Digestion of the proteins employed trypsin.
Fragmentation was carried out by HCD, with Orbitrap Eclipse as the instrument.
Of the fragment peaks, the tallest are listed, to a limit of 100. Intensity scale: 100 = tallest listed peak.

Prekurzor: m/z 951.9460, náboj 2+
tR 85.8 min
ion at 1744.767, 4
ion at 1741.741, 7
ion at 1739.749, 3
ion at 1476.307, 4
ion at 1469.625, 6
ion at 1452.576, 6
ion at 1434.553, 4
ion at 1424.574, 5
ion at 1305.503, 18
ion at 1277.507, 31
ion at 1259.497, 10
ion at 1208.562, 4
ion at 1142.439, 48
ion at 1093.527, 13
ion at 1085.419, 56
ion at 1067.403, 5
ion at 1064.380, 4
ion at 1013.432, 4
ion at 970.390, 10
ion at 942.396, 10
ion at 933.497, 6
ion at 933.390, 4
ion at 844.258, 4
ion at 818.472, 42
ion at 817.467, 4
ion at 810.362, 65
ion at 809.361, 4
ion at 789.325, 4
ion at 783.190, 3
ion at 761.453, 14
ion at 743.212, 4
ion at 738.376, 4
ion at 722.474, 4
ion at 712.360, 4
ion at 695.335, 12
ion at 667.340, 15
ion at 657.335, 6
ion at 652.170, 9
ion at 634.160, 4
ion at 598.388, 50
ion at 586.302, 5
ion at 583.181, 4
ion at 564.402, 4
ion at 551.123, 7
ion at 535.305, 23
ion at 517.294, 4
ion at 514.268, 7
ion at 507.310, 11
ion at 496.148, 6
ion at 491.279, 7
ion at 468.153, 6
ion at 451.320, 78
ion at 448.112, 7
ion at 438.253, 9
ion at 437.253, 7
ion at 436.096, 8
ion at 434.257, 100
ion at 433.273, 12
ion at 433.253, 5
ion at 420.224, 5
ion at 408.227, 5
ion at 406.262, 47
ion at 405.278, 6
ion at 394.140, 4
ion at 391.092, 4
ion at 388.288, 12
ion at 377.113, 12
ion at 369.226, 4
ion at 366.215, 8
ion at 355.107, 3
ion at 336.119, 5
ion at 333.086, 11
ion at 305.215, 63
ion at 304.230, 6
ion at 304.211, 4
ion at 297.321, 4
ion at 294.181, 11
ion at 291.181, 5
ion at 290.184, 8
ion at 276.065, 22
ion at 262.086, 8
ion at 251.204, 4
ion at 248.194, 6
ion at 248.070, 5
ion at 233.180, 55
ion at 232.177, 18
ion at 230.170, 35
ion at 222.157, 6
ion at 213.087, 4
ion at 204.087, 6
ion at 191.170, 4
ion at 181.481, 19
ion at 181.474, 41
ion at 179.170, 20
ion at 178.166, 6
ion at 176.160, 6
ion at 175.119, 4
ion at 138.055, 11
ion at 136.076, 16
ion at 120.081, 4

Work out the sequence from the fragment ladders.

Converting the precursor at m/z 951.9460 (2+) to neutral mass gives 1901.877 Da.

y ions: C-terminus first, starting mass water plus a proton (19.018):
y1 451.320: +432.302 = K(+304.21)
y2 598.388: +147.068 = F
y3 761.453: +163.065 = Y
y4 818.472: +57.019 = G
y5 933.497: +115.025 = D
y6 1093.527: +160.030 = C(+57.02)
y7 1208.562: +115.035 = D
y9 1469.625: +261.063 = a gap, perhaps C(+57.02) + T, or M(+15.99) + N
What remains between the final y ion and the whole peptide (MH+)? 433.26 = E with the terminal +304.21

Series: b; read from: N-terminus; start: a proton (1.007):
b1 434.257: +433.250 = E with the terminal +304.21
b2 535.305: +101.048 = T
b3 695.335: +160.030 = C(+57.02)
b4 810.362: +115.027 = D
b5 970.390: +160.028 = C(+57.02)
b6 1085.419: +115.029 = D
b7 1142.439: +57.020 = G
b8 1305.503: +163.064 = Y
b9 1452.576: +147.073 = F
Between the last b ion and the whole peptide (MH+ - H2O): 432.30 = K(+304.21)

Assigned peptide (tmtpro)-ETC(cam)DC(cam)DGYFK(tmtpro), theoretical mass 1901.878 Da.

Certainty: 99%
Peaks accounted for: 120.081 (F immonium), 136.076 (Y immonium), 248.070 (internal-C(cam)D-CO), 262.086 (internal-TC(cam)), 276.065 (internal-C(cam)D), 305.215 (whole tag), 333.086 (internal-C(cam)DG), 336.119 (internal-DGY), 377.113 (internal-TC(cam)D), 391.092 (internal-DC(cam)D), 406.262 (a1), 434.257 (b1), 436.096 (internal-C(cam)DC(cam)), 448.112 (internal-DC(cam)DG), 451.320 (y1), 496.148 (internal-C(cam)DGY), 507.310 (a2), 517.294 (b2-H2O), 535.305 (b2), 551.123 (internal-C(cam)DC(cam)D), 598.388 (y2), 667.340 (a3), 695.335 (b3), 761.453 (y3), 810.362 (b4), 818.472 (y4), 933.497 (y5), 942.396 (a5), 970.390 (b5), 1067.403 (b6-H2O), 1085.419 (b6), 1093.527 (y6), 1142.439 (b7), 1208.562 (y7), 1277.507 (a8), 1305.503 (b8), 1424.574 (a9), 1434.553 (b9-H2O), 1452.576 (b9), 1469.625 (y9)